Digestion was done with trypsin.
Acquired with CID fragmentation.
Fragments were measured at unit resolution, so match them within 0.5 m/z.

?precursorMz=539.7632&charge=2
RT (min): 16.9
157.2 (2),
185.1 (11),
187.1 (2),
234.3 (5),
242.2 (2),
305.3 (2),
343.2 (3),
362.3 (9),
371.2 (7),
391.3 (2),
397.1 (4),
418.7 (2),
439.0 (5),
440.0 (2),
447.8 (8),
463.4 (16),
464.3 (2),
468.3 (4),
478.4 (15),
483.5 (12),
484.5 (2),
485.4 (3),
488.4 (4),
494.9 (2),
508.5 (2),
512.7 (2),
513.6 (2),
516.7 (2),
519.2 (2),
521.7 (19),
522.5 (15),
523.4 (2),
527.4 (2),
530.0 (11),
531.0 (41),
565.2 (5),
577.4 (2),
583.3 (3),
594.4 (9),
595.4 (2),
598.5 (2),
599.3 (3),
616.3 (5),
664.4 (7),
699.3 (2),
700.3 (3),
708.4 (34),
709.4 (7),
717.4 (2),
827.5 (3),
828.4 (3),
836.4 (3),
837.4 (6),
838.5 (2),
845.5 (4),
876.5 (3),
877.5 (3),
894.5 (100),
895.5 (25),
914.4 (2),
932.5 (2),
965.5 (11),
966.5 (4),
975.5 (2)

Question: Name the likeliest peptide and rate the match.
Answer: LAGENMTGASK
Estimated probability: 99%
Not ruled out: -

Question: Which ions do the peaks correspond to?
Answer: [(157.2, "a2"), (185.1, "b2"), (234.3, "y2"), (242.2, "b3"), (343.2, "a4"), (362.3, "y4"), (371.2, "b4"), (447.8, "y9++"), (463.4, "y5"), (464.3, "y5 isotope"), (468.3, "b5-NH3"), (483.5, "y10++"), (485.4, "b5"), (531.0, "p-H2O++"), (577.4, "y6-NH3"), (594.4, "y6"), (595.4, "y6 isotope"), (599.3, "b6-NH3"), (616.3, "b6"), (700.3, "b7-NH3"), (708.4, "y7"), (709.4, "y7 isotope"), (717.4, "b7"), (827.5, "b9-H2O"), (828.4, "b9-NH3"), (837.4, "y8"), (838.5, "y8 isotope"), (845.5, "b9"), (876.5, "y9-H2O"), (894.5, "y9"), (895.5, "y9 isotope"), (914.4, "b10-H2O"), (932.5, "b10"), (965.5, "y10"), (966.5, "y10 isotope")]

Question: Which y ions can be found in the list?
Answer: y2, y4, y5, y6, y7, y8, y9 and y10.